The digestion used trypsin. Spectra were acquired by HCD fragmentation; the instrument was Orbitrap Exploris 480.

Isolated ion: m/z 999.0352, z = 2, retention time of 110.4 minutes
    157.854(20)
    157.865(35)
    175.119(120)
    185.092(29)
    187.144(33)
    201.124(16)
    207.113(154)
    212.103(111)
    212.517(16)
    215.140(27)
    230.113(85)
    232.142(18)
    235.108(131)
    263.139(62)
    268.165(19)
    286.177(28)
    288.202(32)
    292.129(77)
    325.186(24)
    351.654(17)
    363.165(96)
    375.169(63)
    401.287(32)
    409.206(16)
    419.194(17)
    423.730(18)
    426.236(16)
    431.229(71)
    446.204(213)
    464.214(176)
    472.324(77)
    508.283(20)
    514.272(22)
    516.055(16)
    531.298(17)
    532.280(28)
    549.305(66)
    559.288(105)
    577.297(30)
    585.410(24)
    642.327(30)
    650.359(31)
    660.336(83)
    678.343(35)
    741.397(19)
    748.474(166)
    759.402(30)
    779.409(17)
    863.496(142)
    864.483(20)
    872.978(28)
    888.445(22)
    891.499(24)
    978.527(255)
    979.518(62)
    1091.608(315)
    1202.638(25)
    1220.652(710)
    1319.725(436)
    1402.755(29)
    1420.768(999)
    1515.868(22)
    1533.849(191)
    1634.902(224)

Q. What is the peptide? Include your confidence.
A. AYQTLTVEIDDYIALIR
Certainty: 0.99

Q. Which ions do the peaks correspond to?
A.
y1 175.119
y2 288.202
y3 401.287
y4 472.324
y5 585.410
y6 748.474
y7 863.496
y8 978.527
y9 1091.608
y10 1220.652
y11 1319.725
y12 1420.768
y13 1533.849
y14 1634.902
b2 235.108
b3 363.165
b4 464.214
b5 577.297
b6 678.343
y10-H2O 1202.638
y12-H2O 1402.755
y15-H2O^2 872.978
b4-H2O 446.204
b5-H2O 559.288
b6-H2O 660.336
b7-H2O 759.402
b8-H2O 888.445
a2 207.113
a5 549.305
int. TL-CO 187.144
int. TV 201.124
int. QT-H2O 212.103
int. TL 215.140
int. QT 230.113
int. YQ 292.129

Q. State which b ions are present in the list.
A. b2, b3, b4, b5 and b6.

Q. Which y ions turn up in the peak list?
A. y1, y2, y3, y4, y5, y6, y7, y8, y9, y10, y11, y12, y13 and y14.